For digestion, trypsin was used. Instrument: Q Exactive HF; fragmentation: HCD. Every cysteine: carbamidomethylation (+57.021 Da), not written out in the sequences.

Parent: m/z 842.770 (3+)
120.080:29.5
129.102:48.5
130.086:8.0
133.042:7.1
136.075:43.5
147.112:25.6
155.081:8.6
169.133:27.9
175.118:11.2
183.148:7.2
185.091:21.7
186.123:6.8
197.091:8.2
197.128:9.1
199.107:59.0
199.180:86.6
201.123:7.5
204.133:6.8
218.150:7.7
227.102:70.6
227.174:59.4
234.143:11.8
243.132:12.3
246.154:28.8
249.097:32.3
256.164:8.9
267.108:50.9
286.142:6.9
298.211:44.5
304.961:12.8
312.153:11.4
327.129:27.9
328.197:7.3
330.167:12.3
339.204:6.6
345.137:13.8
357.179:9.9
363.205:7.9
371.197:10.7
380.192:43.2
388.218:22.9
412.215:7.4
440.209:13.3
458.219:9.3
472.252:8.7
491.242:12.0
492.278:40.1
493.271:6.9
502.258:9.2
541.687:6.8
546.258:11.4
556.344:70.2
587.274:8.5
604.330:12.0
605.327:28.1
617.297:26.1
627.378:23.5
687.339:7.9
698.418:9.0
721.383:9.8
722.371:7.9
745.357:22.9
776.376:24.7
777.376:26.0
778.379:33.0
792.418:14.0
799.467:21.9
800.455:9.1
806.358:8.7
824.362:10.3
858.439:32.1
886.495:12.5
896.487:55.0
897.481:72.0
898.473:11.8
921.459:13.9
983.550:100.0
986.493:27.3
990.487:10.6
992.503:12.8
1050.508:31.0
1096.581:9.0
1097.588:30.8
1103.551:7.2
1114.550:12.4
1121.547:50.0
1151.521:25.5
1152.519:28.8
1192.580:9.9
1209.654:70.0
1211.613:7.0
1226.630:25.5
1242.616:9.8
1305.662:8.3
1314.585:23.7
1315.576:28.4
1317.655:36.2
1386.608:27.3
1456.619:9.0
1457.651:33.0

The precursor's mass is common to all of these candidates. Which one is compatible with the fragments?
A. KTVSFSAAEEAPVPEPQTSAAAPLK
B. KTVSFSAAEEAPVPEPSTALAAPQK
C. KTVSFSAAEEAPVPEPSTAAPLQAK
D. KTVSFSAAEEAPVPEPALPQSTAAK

Selected: C, KTVSFSAAEEAPVPEPSTAAPLQAK.

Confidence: 99%
Ion assignments:
immonium F 120.080
y1-18 129.102
y1-17 130.086
y1 147.112
y2-17 201.123
y2 218.150
y3-18 328.197
internal PLQ 339.204
internal PSTA 357.179
y10^2+ 492.278
y5 556.344
y12^2+ 605.327
y6 627.378
y7 698.418
b7 721.383
b8 792.418
y8 799.467
y9 886.495
b9 921.459
y10 983.550
b10 1050.508
b11-18 1103.551
b11 1121.547
y12 1209.654
b13 1317.655